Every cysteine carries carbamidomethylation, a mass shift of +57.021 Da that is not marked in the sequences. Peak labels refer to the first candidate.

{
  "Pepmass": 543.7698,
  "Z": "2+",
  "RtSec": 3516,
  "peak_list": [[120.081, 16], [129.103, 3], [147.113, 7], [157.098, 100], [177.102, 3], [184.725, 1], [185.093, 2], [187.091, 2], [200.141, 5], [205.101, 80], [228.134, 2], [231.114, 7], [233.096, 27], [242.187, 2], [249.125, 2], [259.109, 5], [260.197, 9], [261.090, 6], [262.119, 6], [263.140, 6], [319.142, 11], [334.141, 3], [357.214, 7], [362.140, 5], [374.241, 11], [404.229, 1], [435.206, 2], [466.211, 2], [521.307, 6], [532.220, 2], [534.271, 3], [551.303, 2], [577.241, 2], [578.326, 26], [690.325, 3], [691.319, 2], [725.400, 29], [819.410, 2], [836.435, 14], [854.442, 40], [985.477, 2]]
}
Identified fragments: {"y(1)": 147.11, "y(2)": 260.20, "y(3)": 374.24, "y(4)": 521.31, "y(5)": 578.33, "y(6)": 725.40, "y(7)": 854.44, "y(8)": 985.48, "b(2)": 233.10, "b(3)": 362.14, "y(1)-H2O": 129.10, "y(2)-H2O": 242.19, "y(3)-NH3": 357.21, "y(7)-H2O": 836.44, "a(2)": 205.10, "a(3)": 334.14, "internal NL-CO": 200.14, "internal NL": 228.13, "internal ME": 261.09, "internal FN": 262.12, "internal GFN": 319.14, "internal FGFN": 466.21, "immonium F": 120.08}
Hits:
* TMEFGFNLK [99%]
PTMs: none
Chemical formula: C50H75N11O14S
Theoretical neutral mass: 1085.5216 Da
Matched intensity: 68%
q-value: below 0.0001
Order not fixed by the main ion series: none

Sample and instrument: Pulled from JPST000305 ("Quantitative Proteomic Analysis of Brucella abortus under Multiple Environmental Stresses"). The sample derives from Brucella abortus. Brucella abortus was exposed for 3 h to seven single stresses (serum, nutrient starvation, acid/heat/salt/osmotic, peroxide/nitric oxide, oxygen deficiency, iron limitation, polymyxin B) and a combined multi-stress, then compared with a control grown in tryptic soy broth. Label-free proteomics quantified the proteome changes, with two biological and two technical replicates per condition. Sample details: strain: 104-M; material: cells. Digestion: trypsin. Spectra from Q Exactive.